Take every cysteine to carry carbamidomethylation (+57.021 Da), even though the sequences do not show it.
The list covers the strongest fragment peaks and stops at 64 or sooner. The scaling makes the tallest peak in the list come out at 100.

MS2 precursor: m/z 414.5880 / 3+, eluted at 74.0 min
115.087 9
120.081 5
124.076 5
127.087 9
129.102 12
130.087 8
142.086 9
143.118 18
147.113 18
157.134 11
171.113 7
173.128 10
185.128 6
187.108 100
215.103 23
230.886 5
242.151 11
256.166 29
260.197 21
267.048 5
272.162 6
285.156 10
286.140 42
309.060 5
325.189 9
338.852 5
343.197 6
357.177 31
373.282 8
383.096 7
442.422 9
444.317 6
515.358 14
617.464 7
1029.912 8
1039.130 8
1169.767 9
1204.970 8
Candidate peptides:
  DVAAVASLAAILK, very strong, 99%
Modified residues: none
Elemental formula: C56H100N14O17
Precursor mass error: +2.5 ppm
Matched intensity: 73%
Stretches of unproven order: D1-V2, V5-L8
Fragment ions:
- 129.102: y1-H2O
- 130.087: y1-NH3
- 143.118: VA-CO internal
- 147.113: y1
- 157.134: LA-CO internal
- 171.113: VA internal
- 185.128: LA internal
- 187.108: a2
- 215.103: b2
- 242.151: VAA internal
- 256.166: LAA internal
- 260.197: y2
- 272.162: ASL internal
- 286.140: b3
- 343.197: ASLA internal
- 357.177: b4
- 373.282: y3
- 444.317: y4
- 515.358: y5

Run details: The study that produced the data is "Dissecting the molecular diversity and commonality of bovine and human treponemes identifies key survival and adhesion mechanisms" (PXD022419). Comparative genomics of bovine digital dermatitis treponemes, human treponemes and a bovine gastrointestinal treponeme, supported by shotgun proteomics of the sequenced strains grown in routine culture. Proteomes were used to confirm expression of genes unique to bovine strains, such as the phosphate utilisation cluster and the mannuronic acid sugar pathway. Recorded for this sample: material: cell pellet. Proteolysis was carried out with trypsin. Acquisition was done on Q Exactive.